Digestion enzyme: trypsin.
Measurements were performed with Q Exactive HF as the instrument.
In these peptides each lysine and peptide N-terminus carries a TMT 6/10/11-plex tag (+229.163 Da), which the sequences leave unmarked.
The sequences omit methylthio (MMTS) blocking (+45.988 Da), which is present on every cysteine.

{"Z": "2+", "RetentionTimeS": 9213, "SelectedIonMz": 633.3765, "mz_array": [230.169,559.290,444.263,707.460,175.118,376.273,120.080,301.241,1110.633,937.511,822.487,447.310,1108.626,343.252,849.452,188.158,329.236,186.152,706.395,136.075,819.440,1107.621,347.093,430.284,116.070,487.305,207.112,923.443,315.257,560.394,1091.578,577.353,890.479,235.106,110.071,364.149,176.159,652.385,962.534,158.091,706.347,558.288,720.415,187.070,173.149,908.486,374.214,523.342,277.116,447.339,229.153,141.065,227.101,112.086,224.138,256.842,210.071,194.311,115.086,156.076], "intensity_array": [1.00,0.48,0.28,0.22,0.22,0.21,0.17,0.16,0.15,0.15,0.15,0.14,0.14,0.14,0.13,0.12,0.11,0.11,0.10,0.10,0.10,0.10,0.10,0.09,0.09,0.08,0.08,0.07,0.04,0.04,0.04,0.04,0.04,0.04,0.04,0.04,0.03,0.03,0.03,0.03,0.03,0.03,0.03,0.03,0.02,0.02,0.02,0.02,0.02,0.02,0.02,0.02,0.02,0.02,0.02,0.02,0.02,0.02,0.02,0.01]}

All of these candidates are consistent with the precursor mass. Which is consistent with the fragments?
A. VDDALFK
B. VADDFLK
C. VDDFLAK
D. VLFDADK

Best fit: C

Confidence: 99%
Assignments: 120.080 [imm. F]; 230.169 [tag ion]; 301.241 [a1]; 329.236 [b1]; 376.273 [y1]; 430.284 [y2-NH3]; 444.263 [b2]; 447.310 [y2]; 559.290 [b3]; 560.394 [y3]; 707.460 [y4]; 819.440 [b5]; 822.487 [y5]; 890.479 [b6]; 937.511 [y6]